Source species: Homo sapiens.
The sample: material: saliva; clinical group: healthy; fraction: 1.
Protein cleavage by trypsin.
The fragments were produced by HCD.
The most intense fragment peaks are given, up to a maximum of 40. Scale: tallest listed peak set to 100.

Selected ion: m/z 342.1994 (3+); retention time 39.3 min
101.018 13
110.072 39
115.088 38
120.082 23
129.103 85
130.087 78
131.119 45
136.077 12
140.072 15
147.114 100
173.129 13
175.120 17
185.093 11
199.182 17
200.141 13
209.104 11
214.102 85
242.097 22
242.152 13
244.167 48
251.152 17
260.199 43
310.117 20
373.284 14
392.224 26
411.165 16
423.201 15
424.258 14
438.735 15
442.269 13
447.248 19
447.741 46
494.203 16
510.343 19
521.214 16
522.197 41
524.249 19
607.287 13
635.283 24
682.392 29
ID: LQTGDHILK, probability 99%
Mods: none | Chemical formula: C45H77N13O14 | Theoretical neutral mass: 1023.5713 Da | Precursor mass error: +4.9 ppm | Organism: Homo sapiens
Ions assigned: y1 = 147.114 | y2 = 260.199 | y3 = 373.284 | y4 = 510.343 | y6 = 682.392 | y7^2 = 392.224 | b2 = 242.152 | y1-H2O = 129.103 | y1-NH3 = 130.087 | y8-H2O^2 = 447.248 | y8-NH3^2 = 447.741 | b6-NH3 = 635.283 | internal GDH = 310.117 | internal TGDH = 411.165 | internal GDHI = 423.201 | Imm-H = 110.072